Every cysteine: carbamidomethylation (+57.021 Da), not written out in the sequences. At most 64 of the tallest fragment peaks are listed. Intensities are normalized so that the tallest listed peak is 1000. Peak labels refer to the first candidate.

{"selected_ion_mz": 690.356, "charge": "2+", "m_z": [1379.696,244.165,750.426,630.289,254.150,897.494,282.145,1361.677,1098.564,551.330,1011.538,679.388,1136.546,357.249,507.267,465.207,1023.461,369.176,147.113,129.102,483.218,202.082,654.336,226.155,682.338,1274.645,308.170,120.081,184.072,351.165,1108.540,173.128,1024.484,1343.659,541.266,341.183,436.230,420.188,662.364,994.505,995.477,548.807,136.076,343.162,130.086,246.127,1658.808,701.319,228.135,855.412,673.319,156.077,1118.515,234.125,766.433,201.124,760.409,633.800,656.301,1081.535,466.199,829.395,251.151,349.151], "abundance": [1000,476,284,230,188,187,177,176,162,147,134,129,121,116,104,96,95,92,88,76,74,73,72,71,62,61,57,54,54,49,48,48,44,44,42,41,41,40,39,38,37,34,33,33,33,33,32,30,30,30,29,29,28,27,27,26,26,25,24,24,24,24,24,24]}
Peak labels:
- imm(F), 120.081
- y1-H2O, 129.102
- y1-NH3, 130.086
- y1, 147.113
- int. IS-CO, 173.128
- int. SN-H2O, 184.072
- int. IS, 201.124
- int. SN, 202.082
- y2-H2O, 226.155
- y2, 244.165
- int. HL, 251.151
- a3, 254.150
- b3, 282.145
- int. GHL, 308.170
- a4, 341.183
- int. SNF, 349.151
- b4-H2O, 351.165
- y3, 357.249
- b4, 369.176
- int. SNFA, 420.188
- int. QGHL, 436.230
- b5-H2O, 465.207
- b5-NH3, 466.199
- b5, 483.218
- y5, 551.330
- b6, 630.289
- y6-NH3, 662.364
- y6, 679.388
- b7, 701.319
- y7, 750.426
- y8, 897.494
- y9-NH3, 994.505
- y9, 1011.538
- b10, 1023.461
- y10-NH3, 1081.535
- y10, 1098.564
- b11, 1136.546
Top hit: [-17.0265]-QGISNFAQGHLPK
Probability correct: 99%
Calculated monoisotopic mass: 1378.6993 Da | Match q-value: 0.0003

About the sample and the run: Sample: Arabidopsis thaliana. Sample conditions: strain: Col-0; material: root; treatment: biotin 150 µM, 1 h; extract: streptavidin pull-down of biotinylated proteins. The proteins underwent trypsin digestion. The instrument used was Q Exactive HF. Fragment peaks have been charge-reduced to 1+ wherever their charge could be determined.